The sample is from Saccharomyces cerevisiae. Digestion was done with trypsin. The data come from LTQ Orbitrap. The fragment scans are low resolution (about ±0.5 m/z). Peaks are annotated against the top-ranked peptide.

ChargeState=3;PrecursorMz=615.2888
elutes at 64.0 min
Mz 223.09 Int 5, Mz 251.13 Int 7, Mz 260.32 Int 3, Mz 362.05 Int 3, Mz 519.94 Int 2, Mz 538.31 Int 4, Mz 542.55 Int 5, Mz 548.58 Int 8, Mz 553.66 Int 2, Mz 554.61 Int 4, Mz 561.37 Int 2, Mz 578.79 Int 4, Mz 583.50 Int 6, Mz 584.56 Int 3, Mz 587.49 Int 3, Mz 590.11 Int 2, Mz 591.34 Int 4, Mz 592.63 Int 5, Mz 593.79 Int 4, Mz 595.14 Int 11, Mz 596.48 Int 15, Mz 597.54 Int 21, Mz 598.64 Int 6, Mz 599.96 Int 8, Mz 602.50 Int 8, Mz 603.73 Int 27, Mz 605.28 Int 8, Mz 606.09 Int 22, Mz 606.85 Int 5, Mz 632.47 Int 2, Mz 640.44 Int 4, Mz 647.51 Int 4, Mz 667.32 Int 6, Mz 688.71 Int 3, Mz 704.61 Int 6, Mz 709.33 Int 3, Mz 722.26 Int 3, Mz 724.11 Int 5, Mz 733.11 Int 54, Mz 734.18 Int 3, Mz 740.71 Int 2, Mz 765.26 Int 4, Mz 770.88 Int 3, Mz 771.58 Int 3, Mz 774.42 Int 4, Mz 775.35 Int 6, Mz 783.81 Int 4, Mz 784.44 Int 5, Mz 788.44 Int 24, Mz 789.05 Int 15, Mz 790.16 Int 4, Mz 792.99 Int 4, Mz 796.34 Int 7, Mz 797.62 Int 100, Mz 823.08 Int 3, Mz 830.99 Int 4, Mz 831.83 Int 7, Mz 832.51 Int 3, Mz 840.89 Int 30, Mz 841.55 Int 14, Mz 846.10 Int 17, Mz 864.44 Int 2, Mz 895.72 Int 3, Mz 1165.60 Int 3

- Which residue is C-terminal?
  The residue is lysine (K).

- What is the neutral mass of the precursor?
  The calculation (m/z − 1.00728) × 3 returns 1842.845 Da.

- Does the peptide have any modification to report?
  The answer is no.

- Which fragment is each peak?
  260.32 [y2]; 632.47 [y5]; 864.44 [y7]; 1165.60 [y10]; 583.50 [y10^2]; 647.51 [y11^2]; 733.11 [y13^2]; 797.62 [y14^2]; 840.89 [y15^2]; 251.13 [b2]; 792.99 [b14^2]; 788.44 [y14-18^2]; 223.09 [a2]

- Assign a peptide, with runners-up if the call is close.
  1. YSEGNKPGFMTQDEIK 99%

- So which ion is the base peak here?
  m/z 797.62 is identified as y14^2, representing the last 14 residues (EGNKPGFMTQDEIK), charge 2+.

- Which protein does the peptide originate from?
  56 kDa U1 small nuclear ribonucleoprotein component (SNU56, Q03782), residues 364 to 379.

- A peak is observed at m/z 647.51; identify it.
  m/z 647.51 represents y11^2, namely the last 11 residues (KPGFMTQDEIK), charge 2+.

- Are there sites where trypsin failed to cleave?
  Zero.